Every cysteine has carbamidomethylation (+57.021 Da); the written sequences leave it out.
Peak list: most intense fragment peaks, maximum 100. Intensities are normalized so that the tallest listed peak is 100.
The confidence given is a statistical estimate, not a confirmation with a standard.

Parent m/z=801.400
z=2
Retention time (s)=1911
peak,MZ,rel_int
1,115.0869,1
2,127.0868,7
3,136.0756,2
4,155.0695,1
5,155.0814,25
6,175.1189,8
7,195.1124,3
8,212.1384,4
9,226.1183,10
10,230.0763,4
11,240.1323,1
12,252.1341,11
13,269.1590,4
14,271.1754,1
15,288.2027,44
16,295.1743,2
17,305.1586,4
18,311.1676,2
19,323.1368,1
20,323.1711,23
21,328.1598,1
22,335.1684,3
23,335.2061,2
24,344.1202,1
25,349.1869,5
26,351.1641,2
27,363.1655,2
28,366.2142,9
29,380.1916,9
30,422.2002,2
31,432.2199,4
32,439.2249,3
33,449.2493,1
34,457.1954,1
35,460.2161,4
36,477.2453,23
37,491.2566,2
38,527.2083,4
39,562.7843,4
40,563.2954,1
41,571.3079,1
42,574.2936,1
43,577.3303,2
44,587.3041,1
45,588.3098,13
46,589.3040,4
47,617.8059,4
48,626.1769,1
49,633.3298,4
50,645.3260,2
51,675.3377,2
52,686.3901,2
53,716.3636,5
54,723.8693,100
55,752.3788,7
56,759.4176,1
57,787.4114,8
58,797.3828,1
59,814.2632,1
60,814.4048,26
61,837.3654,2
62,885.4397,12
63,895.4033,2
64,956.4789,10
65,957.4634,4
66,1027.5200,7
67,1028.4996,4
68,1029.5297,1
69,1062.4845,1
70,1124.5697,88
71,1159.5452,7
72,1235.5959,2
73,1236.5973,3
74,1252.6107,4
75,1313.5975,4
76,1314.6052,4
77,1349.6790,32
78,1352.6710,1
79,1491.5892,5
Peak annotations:
175.1189 → y1 +R
288.2027 → y2 +L
588.3098 → y5 +GQD
814.4048 → y7 +PE
885.4397 → y8 +A
956.4789 → y9 +A
1027.5200 → y10 +A
1124.5697 → y11 +P
562.7843 → y11^2
1349.6790 → y13 +PQ
675.3377 → y13^2
723.8693 → y14^2 +P
752.3788 → y15^2 +G
155.0814 → b2 +PG
252.1341 → b3 +P
349.1869 → b4 +P
477.2453 → b5 +Q
574.2936 → b6 +P
787.4114 → b9 +AAA
271.1754 → y2-NH3
797.3828 → y7-NH3
1235.5959 → y12-NH3
617.8059 → y12-H2O^2
460.2161 → b5-NH3
127.0868 → a2
449.2493 → a5
759.4176 → a9
195.1124 → internal PP
226.1183 → internal PQ
240.1323 → internal PAA
323.1711 → internal PPQ
380.1916 → internal GPPQ
527.2083 → internal PEGQD
1236.5973 → y12-NH3 isotope
Sequences that fit: {"PGPPQPAAAPEGQDLR picked at isotope +1": "highly likely, 90%"}
Calculated monoisotopic mass: 1599.8005 Da
Cleavages seen: 12 of 15

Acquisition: Organism of origin: Homo sapiens. Digestion protease: trypsin. The experiment used HCD for fragmentation.